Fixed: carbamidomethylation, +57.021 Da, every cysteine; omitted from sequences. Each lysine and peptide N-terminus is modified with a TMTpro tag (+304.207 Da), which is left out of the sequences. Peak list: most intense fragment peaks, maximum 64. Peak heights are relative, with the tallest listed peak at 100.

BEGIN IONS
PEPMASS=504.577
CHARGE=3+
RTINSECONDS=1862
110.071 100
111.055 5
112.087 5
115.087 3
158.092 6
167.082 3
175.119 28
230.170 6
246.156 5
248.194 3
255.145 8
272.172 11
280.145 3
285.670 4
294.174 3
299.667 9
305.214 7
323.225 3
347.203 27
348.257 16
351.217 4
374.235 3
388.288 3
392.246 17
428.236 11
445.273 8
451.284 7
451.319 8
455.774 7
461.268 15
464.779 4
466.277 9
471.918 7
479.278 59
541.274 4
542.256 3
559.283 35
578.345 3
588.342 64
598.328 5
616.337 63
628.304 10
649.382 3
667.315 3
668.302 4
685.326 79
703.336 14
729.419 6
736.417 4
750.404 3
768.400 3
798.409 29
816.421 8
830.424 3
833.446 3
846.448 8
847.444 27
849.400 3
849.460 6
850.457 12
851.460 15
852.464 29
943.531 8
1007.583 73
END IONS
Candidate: SSHLGS(ph)PDTAR [near certain]
PTMs: phosphorylation on S6
Elemental formula: C53[13C]7H100N17[15N]2O24P
Calculated mass: 1510.7102 Da
Bonds covered: 8 of 10
Protein match: Regulator of G-protein signaling 14 (Rgs14, O08773)
Taxon: Rattus norvegicus
Precursor neutral mass: 1510.709 Da
Termini: one end was not made by the enzyme
Explained peaks: 175.119: y1, 246.156: y2, 347.203: y3, 559.283: y5, 280.145: y5^2, 392.246: b1, 479.278: b2, 616.337: b3, 729.419: b4, 158.092: y1-NH3, 541.274: y5-H2O, 542.256: y5-NH3, 628.304: y6-H3PO4, 685.326: y7-H3PO4, 798.409: y8-H3PO4, 461.268: b2-H2O, 598.328: b3-H2O, 299.667: b3-H2O^2, 428.236: b6-H3PO4^2, 451.284: a2, 588.342: a3, 471.918: precursor-H3PO4^3, 110.071: H immonium, 112.087: R-NH3 immonium, 305.214: cleaved tag

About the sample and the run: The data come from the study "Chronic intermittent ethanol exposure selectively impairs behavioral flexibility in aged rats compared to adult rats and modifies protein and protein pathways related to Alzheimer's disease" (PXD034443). The sample material stems from Rattus norvegicus. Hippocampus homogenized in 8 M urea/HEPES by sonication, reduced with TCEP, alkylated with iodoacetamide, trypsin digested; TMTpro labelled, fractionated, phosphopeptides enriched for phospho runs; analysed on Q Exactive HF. The digesting enzyme was trypsin. For these measurements the instrument was Q Exactive HF.